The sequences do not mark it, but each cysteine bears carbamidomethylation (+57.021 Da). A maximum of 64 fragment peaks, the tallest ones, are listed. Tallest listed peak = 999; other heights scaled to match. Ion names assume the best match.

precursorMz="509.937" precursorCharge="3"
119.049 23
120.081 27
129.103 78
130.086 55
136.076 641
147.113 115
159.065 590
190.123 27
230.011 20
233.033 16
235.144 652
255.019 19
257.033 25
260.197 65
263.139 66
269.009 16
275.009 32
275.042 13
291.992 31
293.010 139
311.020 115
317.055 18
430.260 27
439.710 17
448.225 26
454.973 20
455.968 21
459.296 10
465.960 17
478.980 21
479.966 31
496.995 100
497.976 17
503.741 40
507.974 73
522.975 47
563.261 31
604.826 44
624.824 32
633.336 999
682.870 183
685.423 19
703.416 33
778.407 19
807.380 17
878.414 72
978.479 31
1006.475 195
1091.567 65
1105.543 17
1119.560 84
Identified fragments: y1+ at 147.113, y2+ at 260.197, y4+ at 459.296, y6+ at 703.416, y7++ at 430.260, y10++ at 604.826, y11++ at 633.336, y12++ at 682.870, b2+ at 263.139, y1-H2O+ at 129.103, y1-NH3+ at 130.086, y11-NH3++ at 624.824, b7-H2O+ at 807.380, a2+ at 235.144, immonium F at 120.081, immonium Y at 136.076
Best match: YVGGYERPFAQIK (confidence 0.99)
Modifications: none
Formula: C72H106N18O19
Neutral mass: 1526.789 Da
Residues the ladder does not order: G4-E6, P8-F9, A10-Q11

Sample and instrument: Source species: Homo sapiens. Fragmentation mode: HCD.